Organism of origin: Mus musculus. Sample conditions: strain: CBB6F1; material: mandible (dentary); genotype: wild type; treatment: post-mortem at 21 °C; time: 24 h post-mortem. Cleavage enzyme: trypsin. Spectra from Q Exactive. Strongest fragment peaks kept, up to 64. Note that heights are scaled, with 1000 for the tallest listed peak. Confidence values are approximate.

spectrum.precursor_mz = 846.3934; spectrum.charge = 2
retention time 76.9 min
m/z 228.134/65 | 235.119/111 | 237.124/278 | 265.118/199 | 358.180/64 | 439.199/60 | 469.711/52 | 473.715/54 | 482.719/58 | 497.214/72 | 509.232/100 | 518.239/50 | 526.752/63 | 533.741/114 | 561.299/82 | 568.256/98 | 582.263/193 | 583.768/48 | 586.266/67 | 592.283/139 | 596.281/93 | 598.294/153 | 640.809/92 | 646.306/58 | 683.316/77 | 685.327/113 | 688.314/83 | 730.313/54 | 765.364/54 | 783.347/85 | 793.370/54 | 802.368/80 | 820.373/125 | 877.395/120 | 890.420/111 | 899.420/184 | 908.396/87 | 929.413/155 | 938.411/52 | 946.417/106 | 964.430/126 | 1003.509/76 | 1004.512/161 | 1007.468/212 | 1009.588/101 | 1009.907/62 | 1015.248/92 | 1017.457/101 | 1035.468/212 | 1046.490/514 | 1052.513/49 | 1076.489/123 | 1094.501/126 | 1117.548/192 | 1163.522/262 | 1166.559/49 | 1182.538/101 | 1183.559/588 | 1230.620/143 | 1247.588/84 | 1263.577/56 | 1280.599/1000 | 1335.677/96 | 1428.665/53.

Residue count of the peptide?
15 residues long.

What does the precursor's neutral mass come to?
M = (m/z − 1.00728) × 2 = 1690.772 Da.

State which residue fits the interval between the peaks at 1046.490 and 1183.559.
Gap 137.069: histidine (H), residue mass 137.059.

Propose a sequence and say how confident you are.
- TYFPHFDVSHGSAQV [secure, 99%]

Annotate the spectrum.
y2-H2O at 228.134, int(PH) at 235.119, a2 at 237.124, b2 at 265.118, int(PHFD) at 497.214, b4 at 509.232, y11-NH3++ at 583.768, y11++ at 592.283, int(PHFDV) at 596.281, y6 at 598.294, y12++ at 640.809, b5 at 646.306, int(PHFDVS) at 683.316, y7 at 685.327, b12++ at 688.314, b6 at 793.370, y9 at 899.420, b7 at 908.396, b8 at 1007.468, y10 at 1046.490, b9-H2O at 1076.489, b9 at 1094.501, y11 at 1183.559, y12-NH3 at 1263.577, y12 at 1280.599

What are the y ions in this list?
y6, y7, y9, y10, y11 and y12.

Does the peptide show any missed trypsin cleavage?
No missed cleavages.

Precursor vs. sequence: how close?
Error in ppm: -1.0 (calculated m/z 846.3943).